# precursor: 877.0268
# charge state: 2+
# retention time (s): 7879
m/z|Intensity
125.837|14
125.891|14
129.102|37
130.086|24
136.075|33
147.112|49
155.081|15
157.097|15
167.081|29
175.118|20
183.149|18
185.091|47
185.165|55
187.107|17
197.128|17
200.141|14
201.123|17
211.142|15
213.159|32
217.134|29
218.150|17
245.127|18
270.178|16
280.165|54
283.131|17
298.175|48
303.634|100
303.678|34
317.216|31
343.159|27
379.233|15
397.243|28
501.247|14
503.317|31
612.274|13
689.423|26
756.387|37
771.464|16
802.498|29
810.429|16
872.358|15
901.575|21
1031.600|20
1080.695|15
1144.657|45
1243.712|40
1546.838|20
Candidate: VLPSIVNEVLK(+58.01)SVVAK (confidence 0.75) / other (confidence 0.25)
Neutral mass: 1752.039 Da
Peak assignments: 129.102 y1-H2O, 130.086 y1-NH3, 147.112 y1, 185.165 a2, 201.123 y2-NH3, 213.159 b2, 218.150 y2, 270.178 int. VVA, 280.165 int. LPS-H2O, 298.175 int. LPS, 317.216 y3, 343.159 int. VNE, 379.233 b4-H2O, 397.243 b4, 503.317 y5, 689.423 y6, 802.498 y7, 901.575 y8, 1144.657 y10, 1243.712 y11

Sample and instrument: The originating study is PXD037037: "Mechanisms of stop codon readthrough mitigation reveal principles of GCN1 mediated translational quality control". The study covers Caenorhabditis elegans and Homo sapiens. Protease for the digest: trypsin. Fragment spectra were generated by HCD and measured on Q Exactive HF.